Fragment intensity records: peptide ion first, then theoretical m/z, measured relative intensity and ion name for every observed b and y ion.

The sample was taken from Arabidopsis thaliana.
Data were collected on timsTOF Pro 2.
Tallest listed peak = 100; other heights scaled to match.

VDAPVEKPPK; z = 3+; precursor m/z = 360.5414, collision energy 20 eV
341.218: 95 y3
397.742: 100 y7++
469.313: 43 y4
490.774: 49 y9++
598.356: 63 y5
697.424: 75 y6
794.477: 84 y7

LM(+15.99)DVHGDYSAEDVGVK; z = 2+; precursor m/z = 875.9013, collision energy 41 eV
402.271: 80 y4
517.298: 71 y5
612.281: 100 b5
646.341: 50 y6
784.329: 64 b7
804.410: 59 y8
967.473: 26 y9
1105.462: 50 b10
1139.521: 46 y11
1234.505: 50 b11
1276.580: 20 y12

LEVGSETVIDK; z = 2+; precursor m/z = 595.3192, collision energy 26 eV
375.224: 33 y3
474.292: 24 y4
575.340: 43 y5
615.298: 49 b6
704.383: 60 y6
716.346: 22 b7
791.415: 23 y7
848.436: 49 y8
947.504: 100 y9
1076.547: 26 y10

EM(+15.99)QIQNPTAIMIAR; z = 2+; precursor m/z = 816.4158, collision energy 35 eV
246.156: 95 y2
277.085: 56 b2
405.144: 60 b3
490.281: 100 y4
518.228: 64 b4
603.365: 71 y5
646.286: 66 b5
674.402: 50 y6
760.329: 57 b6
872.502: 40 y8
958.430: 50 b8
986.545: 34 y9
1029.467: 85 b9
1114.604: 70 y10
1227.688: 42 y11

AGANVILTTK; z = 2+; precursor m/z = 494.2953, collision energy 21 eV
248.160: 100 y2
349.208: 73 y3
413.214: 67 b5
462.292: 39 y4
526.298: 44 b6
575.376: 80 y5
788.488: 98 y7
859.525: 38 y8
916.546: 37 y9

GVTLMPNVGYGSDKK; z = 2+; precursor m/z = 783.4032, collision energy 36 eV
258.145: 50 b3
275.208: 66 y2
371.229: 89 b4
477.267: 41 y4
502.269: 67 b5
697.352: 61 y6
713.365: 100 b7
754.373: 49 y7
853.441: 81 y8
1064.537: 65 y10
1195.578: 31 y11

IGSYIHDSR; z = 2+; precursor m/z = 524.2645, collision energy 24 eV
258.145: 73 b3
514.237: 100 y4
534.292: 87 b5
627.321: 87 y5
671.351: 60 b6
790.384: 86 y6
877.416: 47 y7
934.438: 43 y8

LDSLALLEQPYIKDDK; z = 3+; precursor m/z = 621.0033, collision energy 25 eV
439.735: 25 y7++
500.271: 85 b5
613.356: 88 b6
681.369: 100 y11++
716.888: 83 y12++
773.430: 49 y13++
781.409: 66 y6
855.482: 72 b8
874.459: 80 y15++
878.462: 60 y7
1135.563: 59 y9
1248.647: 46 y10
1432.768: 30 y12

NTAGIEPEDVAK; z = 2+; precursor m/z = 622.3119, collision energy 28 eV
344.156: 100 b4
658.341: 66 y6
787.383: 24 y7
957.489: 28 y9
1028.526: 46 y10

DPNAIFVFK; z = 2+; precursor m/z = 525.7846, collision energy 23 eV
393.250: 90 y3
398.167: 58 b4
511.251: 35 b5
540.318: 46 y4
653.402: 100 y5
724.439: 43 y6
757.388: 80 b7
838.482: 42 y7

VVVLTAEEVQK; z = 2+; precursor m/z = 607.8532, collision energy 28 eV
298.213: 72 b3
411.297: 25 b4
503.282: 28 y4
512.344: 48 b5
583.381: 48 b6
632.325: 41 y5
703.362: 60 y6
804.410: 100 y7
841.467: 42 b8
917.494: 45 y8
1016.562: 58 y9
1115.631: 9 y10

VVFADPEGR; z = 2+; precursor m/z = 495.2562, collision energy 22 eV
458.236: 51 y4
532.277: 71 b5
573.263: 79 y5
644.300: 51 y6
791.368: 100 y7
890.437: 48 y8